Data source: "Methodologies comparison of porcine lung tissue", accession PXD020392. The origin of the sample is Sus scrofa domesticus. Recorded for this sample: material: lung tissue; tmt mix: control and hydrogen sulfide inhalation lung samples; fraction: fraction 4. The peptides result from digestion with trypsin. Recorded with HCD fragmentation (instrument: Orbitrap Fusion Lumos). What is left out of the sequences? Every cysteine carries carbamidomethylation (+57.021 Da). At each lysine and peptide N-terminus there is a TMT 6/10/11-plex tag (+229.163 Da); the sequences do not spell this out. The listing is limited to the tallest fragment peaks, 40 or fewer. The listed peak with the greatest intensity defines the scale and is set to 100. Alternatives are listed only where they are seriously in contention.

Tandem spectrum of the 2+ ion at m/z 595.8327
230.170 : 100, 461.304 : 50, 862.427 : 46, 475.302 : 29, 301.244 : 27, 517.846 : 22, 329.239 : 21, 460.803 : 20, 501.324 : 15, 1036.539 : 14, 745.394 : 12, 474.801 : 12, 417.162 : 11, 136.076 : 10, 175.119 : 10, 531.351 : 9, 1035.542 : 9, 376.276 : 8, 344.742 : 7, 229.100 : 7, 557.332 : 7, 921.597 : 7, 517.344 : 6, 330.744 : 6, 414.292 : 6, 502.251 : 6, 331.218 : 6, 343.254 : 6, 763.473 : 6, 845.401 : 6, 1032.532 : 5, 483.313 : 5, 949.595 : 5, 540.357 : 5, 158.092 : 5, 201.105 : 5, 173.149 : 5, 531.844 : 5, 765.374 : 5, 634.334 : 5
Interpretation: VPMMGITGR [confident]
Modifications: only the fixed ones | Share of listed intensity explained: 46% | Backbone bonds with an ion: 5 of 8 | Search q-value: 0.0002 | Measured neutral mass: 1189.651 Da | Order not shown by the fragments: M4-G5, I6-G8
Labelled peaks:
| m/z | ion |
|---|---|
| 175.119 | y(1) |
| 634.334 | y(6) |
| 765.374 | y(7) |
| 862.427 | y(8) |
| 329.239 | b(1) |
| 557.332 | b(3) |
| 745.394 | b(5) |
| 158.092 | y(1)-NH3 |
| 845.401 | y(8)-NH3 |
| 301.244 | a(1) |
| 417.162 | PMMG internal |
| 230.170 | tag ion |